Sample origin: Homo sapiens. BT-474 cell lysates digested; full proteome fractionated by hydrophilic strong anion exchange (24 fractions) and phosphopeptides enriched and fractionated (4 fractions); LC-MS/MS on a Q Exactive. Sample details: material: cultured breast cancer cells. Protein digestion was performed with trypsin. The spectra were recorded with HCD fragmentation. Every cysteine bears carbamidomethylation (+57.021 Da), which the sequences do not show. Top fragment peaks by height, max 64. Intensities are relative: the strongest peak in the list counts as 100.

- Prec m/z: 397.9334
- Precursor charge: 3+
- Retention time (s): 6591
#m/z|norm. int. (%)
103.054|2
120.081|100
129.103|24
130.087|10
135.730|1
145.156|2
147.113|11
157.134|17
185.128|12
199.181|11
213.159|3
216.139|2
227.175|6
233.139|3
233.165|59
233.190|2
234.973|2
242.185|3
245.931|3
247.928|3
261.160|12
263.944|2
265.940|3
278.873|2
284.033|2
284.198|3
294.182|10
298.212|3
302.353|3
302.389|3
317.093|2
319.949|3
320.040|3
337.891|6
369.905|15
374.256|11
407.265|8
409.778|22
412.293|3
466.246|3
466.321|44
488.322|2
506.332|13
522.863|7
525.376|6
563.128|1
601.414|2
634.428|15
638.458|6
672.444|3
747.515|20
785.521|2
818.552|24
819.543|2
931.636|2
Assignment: FILALKVLFK (confident)
Modifications: none
Molecular formula: C62H102N12O11
Bond coverage: 9 of 9
Protein: Aurora kinase A (AURKA, O14965)
Location: 157-166
Protein's organism: Homo sapiens
Precursor neutral mass: 1190.778 Da
Order not shown by the fragments: none
What each peak is: Imm-F 120.081; a2 233.165; y8^2 466.321; y1-H2O 129.103; y7 818.552; y7^2 409.778; y6 747.515; internal LA-CO 157.134; y5 634.428; y4 506.332; internal LA 185.128; b2 261.160; internal IL-CO 199.181; y6^2 374.256; y1 147.113; y2 294.182; y1-NH3 130.087; y3 407.265; y9^2 522.863; internal IL 227.175; internal ILA 298.212; internal ALKV 412.293; internal LK 242.185; internal VL 213.159; y4-H2O 488.322; y8 931.636; b7 785.521